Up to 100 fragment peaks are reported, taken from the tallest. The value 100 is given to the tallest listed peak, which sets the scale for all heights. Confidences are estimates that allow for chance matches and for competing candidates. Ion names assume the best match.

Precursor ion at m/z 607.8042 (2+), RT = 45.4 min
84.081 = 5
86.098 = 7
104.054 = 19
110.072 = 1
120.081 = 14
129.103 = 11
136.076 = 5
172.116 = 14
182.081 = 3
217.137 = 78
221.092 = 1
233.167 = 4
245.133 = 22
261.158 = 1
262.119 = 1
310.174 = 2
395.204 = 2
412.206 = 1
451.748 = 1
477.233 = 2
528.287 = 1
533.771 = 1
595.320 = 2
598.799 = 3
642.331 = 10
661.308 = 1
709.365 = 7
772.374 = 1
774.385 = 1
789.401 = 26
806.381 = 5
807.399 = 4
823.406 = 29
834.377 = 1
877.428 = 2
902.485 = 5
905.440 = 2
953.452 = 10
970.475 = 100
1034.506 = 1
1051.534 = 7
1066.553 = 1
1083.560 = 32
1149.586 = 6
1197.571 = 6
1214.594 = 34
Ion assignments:
y1+ 182.081
y2+ 310.174
y4+ 595.320
y5+ 709.365
y6+ 823.406
y6++ 412.206
y7+ 970.475
y8+ 1083.560
b2+ 245.133
y6-NH3+ 806.381
y7-NH3+ 953.452
y7-NH3++ 477.233
y8-NH3++ 533.771
a2+ 217.137
prec-H2O++ 598.799
prec+ 1214.594
internal LF-CO 233.167
internal LF 261.158
internal FN 262.119
internal NREK 528.287
immonium K-NH3 84.081
immonium L/I 86.098
immonium M 104.054
immonium F 120.081
immonium Y 136.076
Sequences that fit:
1. MLFNNREKY (prob. 99%)
Molecular formula: C54H83N15O15S | Intensity explained: 79% | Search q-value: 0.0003 | From protein: Cullin-3 (CUL3, Q13618) | Organism: Homo sapiens | Precursor neutral mass: 1213.594 Da

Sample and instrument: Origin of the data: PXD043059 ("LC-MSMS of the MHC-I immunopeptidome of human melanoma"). The sample analysed here came from Homo sapiens. The sample: extract: MHC class I immunoprecipitated peptides. Which protease was used? None; the peptides were measured undigested. Instrument of acquisition: orbitrap.